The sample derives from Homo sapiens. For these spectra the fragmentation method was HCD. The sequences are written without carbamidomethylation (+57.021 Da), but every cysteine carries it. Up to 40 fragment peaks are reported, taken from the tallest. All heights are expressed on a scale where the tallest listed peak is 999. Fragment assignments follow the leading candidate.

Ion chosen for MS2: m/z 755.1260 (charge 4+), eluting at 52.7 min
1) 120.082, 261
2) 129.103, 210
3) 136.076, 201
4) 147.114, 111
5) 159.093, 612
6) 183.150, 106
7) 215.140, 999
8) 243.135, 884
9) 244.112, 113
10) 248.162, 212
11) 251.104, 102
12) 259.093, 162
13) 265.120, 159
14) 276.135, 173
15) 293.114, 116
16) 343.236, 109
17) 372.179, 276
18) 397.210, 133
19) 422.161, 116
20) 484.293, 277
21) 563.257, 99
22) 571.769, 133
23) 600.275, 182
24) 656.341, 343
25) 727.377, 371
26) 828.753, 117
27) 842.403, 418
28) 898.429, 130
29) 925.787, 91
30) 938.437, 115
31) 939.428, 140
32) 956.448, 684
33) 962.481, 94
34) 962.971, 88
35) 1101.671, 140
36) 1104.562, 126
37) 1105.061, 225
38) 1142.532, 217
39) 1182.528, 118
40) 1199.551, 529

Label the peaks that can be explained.
y1 +K (147.114), y2 +T (248.162), y4 +HV (484.293), y6 +GD (656.341), y7 +A (727.377), y8 +D (842.403), y9 +N (956.448), y10 +W (1142.532), y10++ (571.769), y11 +G (1199.551), y11++ (600.275), y17++ (898.429), y18++ +K (962.481), y21++ +GQV (1104.562), y25+++ (925.787), b2 +IE (243.135), b3 +E (372.179), y1-H2O (129.103), y9-H2O (938.437), y9-NH3 (939.428), y10-NH3++ (563.257), y11-NH3 (1182.528), a2 (215.140), internal EE (259.093), internal EY-CO (265.120), internal FQ (276.135), internal EY (293.114), internal PIAD (397.210), internal EEY (422.161), Imm-F (120.082), Imm-Y (136.076), Imm-W (159.093), y21++ iso1 (1105.061)

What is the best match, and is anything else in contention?
IEEYFQGQVKPIADSLGWNDAGDHVTK
Certainty: 99%
Next best: none in contention